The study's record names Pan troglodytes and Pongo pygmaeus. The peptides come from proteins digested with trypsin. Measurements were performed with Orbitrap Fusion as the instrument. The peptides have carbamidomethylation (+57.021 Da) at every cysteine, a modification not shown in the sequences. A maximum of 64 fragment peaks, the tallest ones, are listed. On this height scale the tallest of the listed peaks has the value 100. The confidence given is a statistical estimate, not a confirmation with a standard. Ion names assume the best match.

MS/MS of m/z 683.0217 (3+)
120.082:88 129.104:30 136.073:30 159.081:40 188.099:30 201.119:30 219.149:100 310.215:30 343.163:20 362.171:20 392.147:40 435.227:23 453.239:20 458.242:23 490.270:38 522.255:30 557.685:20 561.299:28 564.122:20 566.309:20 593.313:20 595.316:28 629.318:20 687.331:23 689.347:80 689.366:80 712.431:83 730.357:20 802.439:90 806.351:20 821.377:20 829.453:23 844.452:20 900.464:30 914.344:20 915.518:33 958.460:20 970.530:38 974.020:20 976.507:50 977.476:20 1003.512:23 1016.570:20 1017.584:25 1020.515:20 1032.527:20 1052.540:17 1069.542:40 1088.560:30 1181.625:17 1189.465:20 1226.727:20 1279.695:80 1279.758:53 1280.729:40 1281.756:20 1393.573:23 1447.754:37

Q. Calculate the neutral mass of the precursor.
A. Applying (m/z − 1.00728) × 3 yields 2046.043 Da.

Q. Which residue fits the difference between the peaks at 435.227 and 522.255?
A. gap=87.028; residue=serine (S); residue mass=87.032

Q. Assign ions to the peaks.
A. 490.27 y4, 561.30 y5 +A, 689.37 y6 +Q, 802.44 y7 +L, 915.52 y8 +L, 1016.57 y9 +T, 1226.73 y11 +PL, 435.23 b4, 522.26 b5 +S, 821.38 b8 +PSD, 136.07 imm(Y)

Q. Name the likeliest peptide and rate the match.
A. SALYSPSDPLTLLQADTVR
Assignment confidence: almost certain, 99%

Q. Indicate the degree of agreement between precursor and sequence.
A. The computed m/z is 683.0284; the error is therefore -9.8 ppm.